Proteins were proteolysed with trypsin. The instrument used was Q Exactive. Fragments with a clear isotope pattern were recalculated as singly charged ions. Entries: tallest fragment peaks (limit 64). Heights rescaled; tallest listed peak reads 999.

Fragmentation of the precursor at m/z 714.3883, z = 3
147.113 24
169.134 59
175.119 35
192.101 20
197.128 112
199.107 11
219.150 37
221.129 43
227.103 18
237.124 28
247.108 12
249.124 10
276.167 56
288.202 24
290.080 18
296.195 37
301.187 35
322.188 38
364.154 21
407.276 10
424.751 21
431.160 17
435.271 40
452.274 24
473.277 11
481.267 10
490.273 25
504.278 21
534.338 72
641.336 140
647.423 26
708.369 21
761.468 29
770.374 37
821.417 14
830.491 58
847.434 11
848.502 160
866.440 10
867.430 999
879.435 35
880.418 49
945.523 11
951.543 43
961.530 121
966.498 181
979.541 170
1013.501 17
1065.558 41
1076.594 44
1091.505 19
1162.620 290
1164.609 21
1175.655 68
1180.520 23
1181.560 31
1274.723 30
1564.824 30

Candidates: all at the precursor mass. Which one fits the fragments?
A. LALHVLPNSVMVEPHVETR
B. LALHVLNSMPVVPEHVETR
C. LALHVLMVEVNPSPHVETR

Which one? B, LALHVLNSMPVVPEHVETR. The number of matched b and y ions is 12 for A, 20 for B and 7 for C.

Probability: 0.99
Ion assignments: PV-CO internal 169.13, y1 175.12, PV internal 197.13, PE-CO internal 199.11, PE internal 227.10, y2 276.17, PVV internal 296.20, ALH internal 322.19, a4 407.28, b8(2+) 424.75, b4 435.27, b9-H2O(2+) 481.27, b9(2+) 490.27, y4 504.28, b5 534.34, y5 641.34, b6 647.42, b7 761.47, y6 770.37, b8-H2O 830.49, b8 848.50, y7 867.43, a9 951.54, b9-H2O 961.53, y8 966.50, b9 979.54, y9 1065.56, b10 1076.59, y10 1162.62, b11 1175.66, b12 1274.72